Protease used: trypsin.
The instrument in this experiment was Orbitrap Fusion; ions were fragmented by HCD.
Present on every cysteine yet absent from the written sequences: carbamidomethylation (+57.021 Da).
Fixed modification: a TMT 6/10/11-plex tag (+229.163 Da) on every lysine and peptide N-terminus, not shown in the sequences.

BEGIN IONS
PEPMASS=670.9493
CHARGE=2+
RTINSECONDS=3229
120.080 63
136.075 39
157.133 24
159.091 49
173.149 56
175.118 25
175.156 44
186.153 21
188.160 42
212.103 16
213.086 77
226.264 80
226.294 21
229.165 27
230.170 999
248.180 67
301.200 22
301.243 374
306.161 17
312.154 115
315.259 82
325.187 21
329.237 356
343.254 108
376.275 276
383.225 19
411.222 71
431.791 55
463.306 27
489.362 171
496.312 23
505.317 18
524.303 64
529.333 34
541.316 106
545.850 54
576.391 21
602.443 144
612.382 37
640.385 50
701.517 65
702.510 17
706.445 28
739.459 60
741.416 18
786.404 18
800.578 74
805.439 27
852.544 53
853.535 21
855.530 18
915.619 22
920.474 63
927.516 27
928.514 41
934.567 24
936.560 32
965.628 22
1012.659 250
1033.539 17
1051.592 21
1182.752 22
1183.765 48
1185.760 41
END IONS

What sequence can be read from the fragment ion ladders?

Precursor neutral mass is 1339.884 Da (m/z 670.9493, charge state 2+).

We read the y series from the C-terminus, starting from water plus a proton (19.018):
y1 376.275: +357.257 = K(+229.16)
y2 489.362: +113.087 = L/I
y3 602.443: +113.081 = L/I
y4 701.517: +99.074 = V
y5 800.578: +99.061 = V
y6 915.619: +115.041 = D
y7 1012.659: +97.040 = P
Gap between the last y ion and the whole peptide (MH+): 328.23 = V with the terminal +229.16

b ladder (N-terminus first), start = proton (1.007):
b1 329.237: +328.230 = V with the terminal +229.16
b3 541.316: +212.079 = a gap that may be D + P (this step gives no order)
b4 640.385: +99.069 = V
b5 739.459: +99.074 = V
b6 852.544: +113.085 = L/I
b7 965.628: +113.084 = L/I
Beyond the last b ion, up to the whole peptide (MH+, less water): 357.25 = K(+229.16)

Answer: the peptide is VPDVVLIK, with calculated mass 1339.884 Da. Caveat: nothing in these steps tells L from I.

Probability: 0.99
What each peak is:
230.17	cleaved tag
301.24	a1
329.24	b1
376.28	y1
1012.66	y7
489.36	y2
602.44	y3
312.15	PDV internal
541.32	b3
213.09	PD internal
800.58	y5
411.22	PDVV internal
701.52	y4
524.30	PDVVL internal
739.46	b5
852.54	b6
640.39	b4
965.63	b7
915.62	y6